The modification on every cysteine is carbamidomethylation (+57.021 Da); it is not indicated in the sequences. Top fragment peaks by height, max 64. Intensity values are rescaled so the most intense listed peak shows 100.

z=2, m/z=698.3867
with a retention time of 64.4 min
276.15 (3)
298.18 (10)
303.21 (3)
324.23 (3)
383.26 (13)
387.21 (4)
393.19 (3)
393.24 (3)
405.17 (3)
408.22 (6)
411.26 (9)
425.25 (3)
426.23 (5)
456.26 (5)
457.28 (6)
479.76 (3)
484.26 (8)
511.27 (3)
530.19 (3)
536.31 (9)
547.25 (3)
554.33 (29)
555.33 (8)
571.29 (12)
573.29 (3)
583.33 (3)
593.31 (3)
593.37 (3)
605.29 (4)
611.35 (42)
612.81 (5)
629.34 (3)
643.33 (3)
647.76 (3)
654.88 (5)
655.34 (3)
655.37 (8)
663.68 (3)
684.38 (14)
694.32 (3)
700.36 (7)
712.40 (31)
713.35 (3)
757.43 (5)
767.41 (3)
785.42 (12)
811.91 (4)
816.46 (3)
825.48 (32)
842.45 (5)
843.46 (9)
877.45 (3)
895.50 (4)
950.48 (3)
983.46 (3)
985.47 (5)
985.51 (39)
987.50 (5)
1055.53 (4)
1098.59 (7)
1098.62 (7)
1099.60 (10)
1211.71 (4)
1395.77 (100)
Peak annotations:
* 303.21 = y3 +VGK
* 457.28 = y5 +PG
* 554.33 = y6 +P
* 611.35 = y7 +G
* 712.40 = y8 +T
* 825.48 = y9 +L
* 985.51 = y10 +C
* 1098.59 = y11 +I
* 654.88 = y13++ +PI
* 298.18 = b3 +SPI
* 411.26 = b4 +I
* 571.29 = b5 +C
* 684.38 = b6 +L
* 785.42 = b7 +T
* 842.45 = b8 +G
* 484.26 = y10-H2O++
* 393.24 = b4-H2O
* 767.41 = b7-H2O
* 383.26 = a4
* 757.43 = a7
* 1395.77 = precursor
* 324.23 = int(PII)
* 387.21 = int(IIC)
* 408.22 = int(PPGVG)
* 1099.60 = y11 13C
Rank 1: SPIICLTGPPGVGK 99%
Monoisotopic mass: 1394.7592 Da
Precursor mass error: -0.2 ppm
Bond coverage: 9 of 13
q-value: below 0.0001
Source protein: Lon protease (lon, A5FG89)
Protein positions: 383-396
Order not shown by the fragments: P2-I3, P10-G11, V12-K14

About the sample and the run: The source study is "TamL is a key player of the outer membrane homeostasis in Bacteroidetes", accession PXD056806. Biological source: Flavobacterium johnsoniae. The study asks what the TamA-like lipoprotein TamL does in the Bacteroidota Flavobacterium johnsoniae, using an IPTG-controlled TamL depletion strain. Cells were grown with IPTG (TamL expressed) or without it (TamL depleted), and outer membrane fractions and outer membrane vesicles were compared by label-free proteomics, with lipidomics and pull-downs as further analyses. Enzyme: trypsin. The data come from timsTOF Pro.